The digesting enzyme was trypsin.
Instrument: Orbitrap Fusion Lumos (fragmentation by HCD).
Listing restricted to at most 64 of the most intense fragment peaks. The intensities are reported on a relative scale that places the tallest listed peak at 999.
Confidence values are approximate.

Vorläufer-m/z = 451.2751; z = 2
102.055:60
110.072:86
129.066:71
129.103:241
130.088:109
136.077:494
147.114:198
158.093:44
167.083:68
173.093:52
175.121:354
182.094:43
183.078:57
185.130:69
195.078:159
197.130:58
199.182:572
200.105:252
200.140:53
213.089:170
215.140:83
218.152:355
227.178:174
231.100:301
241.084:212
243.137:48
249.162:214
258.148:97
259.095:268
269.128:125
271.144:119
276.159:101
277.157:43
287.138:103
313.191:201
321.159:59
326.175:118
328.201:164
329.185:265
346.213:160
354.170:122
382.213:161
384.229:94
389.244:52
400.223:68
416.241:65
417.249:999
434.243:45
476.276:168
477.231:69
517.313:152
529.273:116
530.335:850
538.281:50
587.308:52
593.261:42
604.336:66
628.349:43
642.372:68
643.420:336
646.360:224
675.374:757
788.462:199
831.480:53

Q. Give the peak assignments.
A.
102.055  E immonium
129.103  y(1)-H2O
130.088  y(1)-NH3
147.114  y(1)
199.182  a(2)
227.178  b(2)
258.148  y(2)-H2O
269.128  internal AQS-H2O
276.159  y(2)
287.138  internal AQS
313.191  internal IAQ
329.185  y(6)-H2O++
389.244  y(3)
400.223  internal IAQS
476.276  y(4)
587.308  y(5)-NH3
604.336  y(5)
675.374  y(6)
788.462  y(7)

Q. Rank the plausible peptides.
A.
  IIAQSIEK [99%]

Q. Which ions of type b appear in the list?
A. b2.

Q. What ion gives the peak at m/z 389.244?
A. m/z 389.244 = y(3); the last 3 residues (IEK), charge 1+.

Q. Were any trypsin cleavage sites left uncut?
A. Count: 0.

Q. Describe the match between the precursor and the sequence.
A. m/z (calc) = 451.2713; error = +8.4 ppm.